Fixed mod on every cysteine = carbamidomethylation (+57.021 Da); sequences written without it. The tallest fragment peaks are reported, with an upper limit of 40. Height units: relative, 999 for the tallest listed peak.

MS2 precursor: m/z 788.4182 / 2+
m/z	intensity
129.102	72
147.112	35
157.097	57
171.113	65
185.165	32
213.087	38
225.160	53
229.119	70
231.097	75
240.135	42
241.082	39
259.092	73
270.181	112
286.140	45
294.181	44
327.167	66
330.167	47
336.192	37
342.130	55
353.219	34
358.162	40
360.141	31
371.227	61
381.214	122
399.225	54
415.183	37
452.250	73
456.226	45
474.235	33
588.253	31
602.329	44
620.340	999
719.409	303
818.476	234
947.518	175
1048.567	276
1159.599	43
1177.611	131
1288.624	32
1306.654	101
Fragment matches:
  147.112 y1
  294.181 y2
  381.214 y3
  452.250 y4
  620.340 y6
  719.409 y7
  818.476 y8
  947.518 y9
  1048.567 y10
  1177.611 y11
  1306.654 y12
  171.113 b2
  270.181 b3
  399.225 b4
  129.102 y1-H2O
  602.329 y6-H2O
  1159.599 y11-H2O
  371.227 a4
  157.097 internal-GV
  213.087 internal-ET-H2O
  229.119 internal-VE
  231.097 internal-ET
  240.135 internal-PAA
  241.082 internal-EE-H2O
  259.092 internal-EE
  286.140 internal-GVE
  327.167 internal-PAAS
  330.167 internal-TEV
  342.130 internal-EET-H2O
  358.162 internal-VEE
  360.141 internal-EET
  415.183 internal-GVEE
  474.235 internal-PAASF
Assignment: LGVEETEVVPAASFK, probability 99%
PTMs: none | Error: +1.7 ppm | Intensity explained: 93% | Backbone bonds with an ion: 12 of 14 | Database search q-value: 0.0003 | Neutral mass: 1574.822 Da | Residues the ladder does not order: L1-G2, P10-A11

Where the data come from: Digested with trypsin. The instrument was Q Exactive HF, and the fragmentation method was HCD.